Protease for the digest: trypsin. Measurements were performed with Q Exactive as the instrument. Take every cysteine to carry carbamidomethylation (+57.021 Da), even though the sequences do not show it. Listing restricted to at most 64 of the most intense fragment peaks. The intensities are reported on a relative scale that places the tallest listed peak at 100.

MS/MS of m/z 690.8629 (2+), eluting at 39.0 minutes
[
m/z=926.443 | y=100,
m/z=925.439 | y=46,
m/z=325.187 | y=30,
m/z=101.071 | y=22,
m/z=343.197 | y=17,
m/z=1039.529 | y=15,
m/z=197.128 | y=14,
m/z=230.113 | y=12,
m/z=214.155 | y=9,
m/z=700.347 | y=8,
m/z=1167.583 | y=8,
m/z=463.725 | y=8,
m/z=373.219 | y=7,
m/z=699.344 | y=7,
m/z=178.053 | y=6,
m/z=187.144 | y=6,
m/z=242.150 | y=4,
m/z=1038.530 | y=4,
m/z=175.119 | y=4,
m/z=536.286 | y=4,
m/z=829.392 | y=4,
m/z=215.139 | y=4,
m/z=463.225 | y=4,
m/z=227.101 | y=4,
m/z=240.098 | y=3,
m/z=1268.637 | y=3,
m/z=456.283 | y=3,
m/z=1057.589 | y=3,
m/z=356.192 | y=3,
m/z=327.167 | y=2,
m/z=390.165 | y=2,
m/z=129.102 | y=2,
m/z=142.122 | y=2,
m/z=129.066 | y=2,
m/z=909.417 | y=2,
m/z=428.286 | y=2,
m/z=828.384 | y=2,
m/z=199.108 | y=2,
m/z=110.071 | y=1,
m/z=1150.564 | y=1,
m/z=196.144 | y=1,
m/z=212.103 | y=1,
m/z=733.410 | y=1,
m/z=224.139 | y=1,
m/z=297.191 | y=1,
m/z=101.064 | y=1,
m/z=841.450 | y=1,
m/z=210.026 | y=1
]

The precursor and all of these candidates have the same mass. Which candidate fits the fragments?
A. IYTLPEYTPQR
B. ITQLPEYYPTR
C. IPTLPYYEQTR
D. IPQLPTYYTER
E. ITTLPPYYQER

B (ITQLPEYYPTR).

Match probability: 99%
Marked peaks:
101.071 immonium Q
175.119 y_1
187.144 a_2
197.128 b_2-H2O
215.139 b_2
325.187 b_3-H2O
343.197 b_3
356.192 y_3-NH3
373.219 y_3
390.165 internal PEY
428.286 a_4
456.283 b_4
463.225 y_7++
536.286 y_4
699.344 y_5
828.384 y_6
925.439 y_7
1038.530 y_8